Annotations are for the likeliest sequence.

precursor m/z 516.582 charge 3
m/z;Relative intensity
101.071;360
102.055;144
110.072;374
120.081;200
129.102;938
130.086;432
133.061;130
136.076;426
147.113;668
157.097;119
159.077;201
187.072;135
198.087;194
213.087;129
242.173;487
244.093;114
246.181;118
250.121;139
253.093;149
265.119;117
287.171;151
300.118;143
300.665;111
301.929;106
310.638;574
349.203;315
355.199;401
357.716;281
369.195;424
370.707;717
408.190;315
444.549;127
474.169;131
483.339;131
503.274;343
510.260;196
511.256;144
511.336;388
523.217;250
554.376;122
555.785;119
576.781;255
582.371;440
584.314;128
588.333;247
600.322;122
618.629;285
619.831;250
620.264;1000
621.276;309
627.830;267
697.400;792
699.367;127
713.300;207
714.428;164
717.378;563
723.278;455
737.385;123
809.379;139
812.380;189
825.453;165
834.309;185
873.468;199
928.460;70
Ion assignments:
  101.071 imm Q
  129.102 y1-H2O+
  130.086 y1-NH3+
  147.113 y1+
  250.121 y2+
  300.118 internal PDS
  310.638 y6++
  349.203 b7++
  408.190 y4+
  483.339 a5+
  511.336 b5+
  523.217 y5+
  554.376 a6+
  582.371 b6+
  620.264 y6+
  697.400 b7+
  723.278 y7+
  825.453 b8+
  834.309 y8-NH3+
  928.460 b9+
Top hit: LARAVADQCPDSACK 99%
Mods: none
Formula: C62H106N20O22S2
Calculated monoisotopic mass: 1546.7232 Da
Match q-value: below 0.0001
Protein match: Catenin alpha-2 (Ctnna2, Q61301)
Position in protein: 758-772
Order taken from the database: L1-V5, S12-A13

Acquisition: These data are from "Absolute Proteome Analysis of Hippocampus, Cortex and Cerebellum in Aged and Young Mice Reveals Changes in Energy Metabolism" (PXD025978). This sample is of Mus musculus origin. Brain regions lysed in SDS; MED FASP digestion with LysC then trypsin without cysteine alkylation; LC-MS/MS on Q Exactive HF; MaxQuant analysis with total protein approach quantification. Experimental condition: strain: C57BL/10J; extract: SDS lysate, MED FASP LysC and trypsin digest. Enzymatic digestion was performed using trypsin. Peptides were fragmented with HCD and the spectra were recorded on Q Exactive HF.